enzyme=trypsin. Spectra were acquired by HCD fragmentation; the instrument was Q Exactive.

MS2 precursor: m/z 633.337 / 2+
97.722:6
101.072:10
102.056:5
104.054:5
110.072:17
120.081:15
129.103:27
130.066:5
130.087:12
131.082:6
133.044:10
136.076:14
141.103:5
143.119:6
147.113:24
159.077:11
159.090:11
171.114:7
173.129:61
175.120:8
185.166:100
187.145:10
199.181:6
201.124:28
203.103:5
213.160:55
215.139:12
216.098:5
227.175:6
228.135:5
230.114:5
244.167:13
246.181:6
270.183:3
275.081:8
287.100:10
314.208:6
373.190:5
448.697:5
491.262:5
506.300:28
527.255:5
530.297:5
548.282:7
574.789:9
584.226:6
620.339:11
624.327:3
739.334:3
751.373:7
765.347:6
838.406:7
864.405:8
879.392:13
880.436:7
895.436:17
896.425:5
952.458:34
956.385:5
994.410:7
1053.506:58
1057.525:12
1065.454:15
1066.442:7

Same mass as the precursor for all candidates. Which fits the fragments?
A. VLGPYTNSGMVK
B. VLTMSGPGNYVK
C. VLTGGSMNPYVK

C, namely VLTGGSMNPYVK. b and y ions that find a matching peak: 7 for A, 7 for B and 12 for C.

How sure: 0.99
Peak labels: 104.054 (imm(M)), 129.103 (y1-H2O), 130.087 (y1-NH3), 131.082 (int. TG-CO), 136.076 (imm(Y)), 147.113 (y1), 159.077 (int. TG), 185.166 (a2), 187.145 (int. LT-CO), 213.160 (b2), 215.139 (int. LT), 216.098 (int. TGG), 246.181 (y2), 314.208 (b3), 506.300 (y4), 527.255 (y10^2), 574.789 (y11-H2O^2), 620.339 (y5), 624.327 (precursor-H2O^2), 751.373 (y6), 838.406 (y7), 895.436 (y8), 952.458 (y9), 1053.506 (y10)